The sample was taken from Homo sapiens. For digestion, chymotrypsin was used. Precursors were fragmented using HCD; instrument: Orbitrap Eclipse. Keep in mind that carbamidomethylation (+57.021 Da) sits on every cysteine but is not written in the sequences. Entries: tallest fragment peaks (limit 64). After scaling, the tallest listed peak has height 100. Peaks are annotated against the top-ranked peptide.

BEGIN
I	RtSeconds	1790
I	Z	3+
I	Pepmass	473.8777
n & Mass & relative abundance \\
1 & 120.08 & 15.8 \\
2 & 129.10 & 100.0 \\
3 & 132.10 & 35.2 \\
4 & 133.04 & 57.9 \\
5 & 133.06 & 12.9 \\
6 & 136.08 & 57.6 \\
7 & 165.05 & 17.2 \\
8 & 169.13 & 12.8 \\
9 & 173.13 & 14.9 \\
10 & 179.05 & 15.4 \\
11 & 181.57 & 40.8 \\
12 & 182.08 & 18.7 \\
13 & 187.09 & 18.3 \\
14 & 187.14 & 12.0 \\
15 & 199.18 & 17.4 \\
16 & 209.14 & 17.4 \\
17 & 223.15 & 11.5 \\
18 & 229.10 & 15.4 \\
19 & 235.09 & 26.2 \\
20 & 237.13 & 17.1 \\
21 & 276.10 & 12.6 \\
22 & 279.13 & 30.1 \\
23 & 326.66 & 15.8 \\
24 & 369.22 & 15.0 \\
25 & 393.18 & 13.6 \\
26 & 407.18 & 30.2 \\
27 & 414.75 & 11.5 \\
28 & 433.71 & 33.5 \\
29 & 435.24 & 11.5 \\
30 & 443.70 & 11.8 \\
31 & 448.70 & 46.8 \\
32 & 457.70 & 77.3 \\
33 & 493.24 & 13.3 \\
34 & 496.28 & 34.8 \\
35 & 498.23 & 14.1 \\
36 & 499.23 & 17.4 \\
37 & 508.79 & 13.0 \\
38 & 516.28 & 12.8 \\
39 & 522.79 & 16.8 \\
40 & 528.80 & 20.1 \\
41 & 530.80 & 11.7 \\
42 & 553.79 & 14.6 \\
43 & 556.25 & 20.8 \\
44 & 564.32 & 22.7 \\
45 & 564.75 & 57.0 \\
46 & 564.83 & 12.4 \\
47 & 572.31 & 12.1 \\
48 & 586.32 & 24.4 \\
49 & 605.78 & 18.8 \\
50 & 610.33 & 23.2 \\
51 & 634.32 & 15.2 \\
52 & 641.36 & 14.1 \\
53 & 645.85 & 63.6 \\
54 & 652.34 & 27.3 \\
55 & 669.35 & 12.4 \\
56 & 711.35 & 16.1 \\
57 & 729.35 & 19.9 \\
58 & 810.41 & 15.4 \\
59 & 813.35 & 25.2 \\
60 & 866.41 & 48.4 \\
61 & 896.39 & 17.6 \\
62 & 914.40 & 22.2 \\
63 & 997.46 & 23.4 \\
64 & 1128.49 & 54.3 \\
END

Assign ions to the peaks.
132.10: y1; 556.25: b4; 813.35: b6; 407.18: b6²⁺; 914.40: b7; 457.70: b7²⁺; 1128.49: b9; 564.75: b9²⁺; 896.39: b7-H2O; 448.70: b7-H2O²⁺; 498.23: b8-H2O²⁺; 235.09: a2; 133.04: immonium C(cam)

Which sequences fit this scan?
MMHRQETVDCL
Estimated probability: 0.99

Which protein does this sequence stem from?
Calcium/calmodulin-dependent protein kinase type II subunit delta (CAMK2D, Q13557), residues 281 to 291.